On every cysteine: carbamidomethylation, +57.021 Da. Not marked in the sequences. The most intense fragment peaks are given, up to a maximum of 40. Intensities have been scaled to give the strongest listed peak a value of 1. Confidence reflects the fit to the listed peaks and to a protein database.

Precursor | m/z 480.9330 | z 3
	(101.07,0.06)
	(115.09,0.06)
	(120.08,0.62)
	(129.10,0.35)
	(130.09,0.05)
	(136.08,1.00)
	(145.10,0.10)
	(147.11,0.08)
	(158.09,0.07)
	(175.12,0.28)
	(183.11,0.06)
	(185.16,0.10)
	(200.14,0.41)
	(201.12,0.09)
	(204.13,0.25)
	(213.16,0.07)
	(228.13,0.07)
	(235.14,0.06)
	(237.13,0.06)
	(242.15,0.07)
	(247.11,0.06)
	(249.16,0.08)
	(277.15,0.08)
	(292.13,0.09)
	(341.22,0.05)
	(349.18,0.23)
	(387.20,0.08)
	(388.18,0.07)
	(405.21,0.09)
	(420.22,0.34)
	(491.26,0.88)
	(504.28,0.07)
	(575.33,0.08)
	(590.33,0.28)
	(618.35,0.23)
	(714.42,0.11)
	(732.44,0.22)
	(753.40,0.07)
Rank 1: VIQYLAYVAASSR (very strong)
PTMs: none; Formula: C66H105N17O19; Monoisotopic mass: 1439.7773 Da; Precursor mass error: -0.1 ppm; Share of listed intensity explained: 57%; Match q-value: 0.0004; Protein's organism: Dreissena polymorpha; Measured neutral mass: 1439.777 Da; Stretches of unproven order: V1-I2, L5-A6
Labelled peaks:
  101.07 imm(Q)
  136.08 imm(Y)
  158.09 y1-NH3
  175.12 y1
  185.16 a2
  213.16 b2
  237.13 y5-H2O^2+
  242.15 int(IQ)
  249.16 int(YL-CO)
  277.15 int(YL)
  292.13 int(QY)
  341.22 b3
  349.18 y3
  405.21 int(IQY)
  420.22 y4
  491.26 y5
  504.28 b4
  590.33 y6
  753.40 y7

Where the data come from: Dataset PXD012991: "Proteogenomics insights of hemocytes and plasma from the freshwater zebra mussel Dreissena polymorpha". The material is from Dreissena polymorpha. The digestion used trypsin. Acquisition was done on Q Exactive.